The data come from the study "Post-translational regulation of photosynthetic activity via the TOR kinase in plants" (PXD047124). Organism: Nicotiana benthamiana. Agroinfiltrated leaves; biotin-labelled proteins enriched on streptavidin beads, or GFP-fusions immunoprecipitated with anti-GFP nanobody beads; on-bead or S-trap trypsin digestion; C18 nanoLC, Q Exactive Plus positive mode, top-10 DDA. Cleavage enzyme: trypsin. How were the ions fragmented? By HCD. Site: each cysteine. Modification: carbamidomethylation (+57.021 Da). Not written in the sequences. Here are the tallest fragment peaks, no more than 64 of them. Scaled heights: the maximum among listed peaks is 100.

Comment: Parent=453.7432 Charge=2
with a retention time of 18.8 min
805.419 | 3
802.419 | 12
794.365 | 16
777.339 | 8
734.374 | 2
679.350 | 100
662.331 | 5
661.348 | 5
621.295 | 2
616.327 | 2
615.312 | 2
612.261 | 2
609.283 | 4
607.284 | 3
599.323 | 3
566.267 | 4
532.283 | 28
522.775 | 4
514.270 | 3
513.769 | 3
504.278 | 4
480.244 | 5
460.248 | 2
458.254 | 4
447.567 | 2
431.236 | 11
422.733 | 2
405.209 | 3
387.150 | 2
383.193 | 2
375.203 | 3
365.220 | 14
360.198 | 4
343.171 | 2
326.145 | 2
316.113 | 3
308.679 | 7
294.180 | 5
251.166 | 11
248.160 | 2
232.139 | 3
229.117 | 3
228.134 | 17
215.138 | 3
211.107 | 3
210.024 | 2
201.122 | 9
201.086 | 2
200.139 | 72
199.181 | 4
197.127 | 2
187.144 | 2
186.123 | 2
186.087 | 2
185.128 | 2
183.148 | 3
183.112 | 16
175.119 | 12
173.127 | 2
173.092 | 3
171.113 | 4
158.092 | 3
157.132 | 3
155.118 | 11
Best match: NIFTAQGR 85%; or NLFTAQGR 10%
PTMs: none | Theoretical neutral mass: 905.4719 Da | Error: -0.1 ppm | Explained intensity: 55% | Cleavages seen: 6 of 7 | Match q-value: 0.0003 | Neutral mass: 905.472 Da | Order taken from the database: N1-I2
Ions assigned under the best match: 175.119 = y1 +R, 232.139 = y2 +G, 360.198 = y3 +Q, 431.236 = y4 +A, 532.283 = y5 +T, 679.350 = y6 +F, 228.134 = b2 +NI, 375.203 = b3 +F, 158.092 = y1-NH3, 343.171 = y3-NH3, 514.270 = y5-H2O, 211.107 = b2-NH3, 200.139 = a2, 173.092 = int. TA, 186.087 = int. QG
Likely co-fragmented peptide: INAEDAFK/2 at m/z 454.23, with 294.180 = y2, 365.220 = y3, 480.244 = y4, 609.283 = y5, 794.365 = y7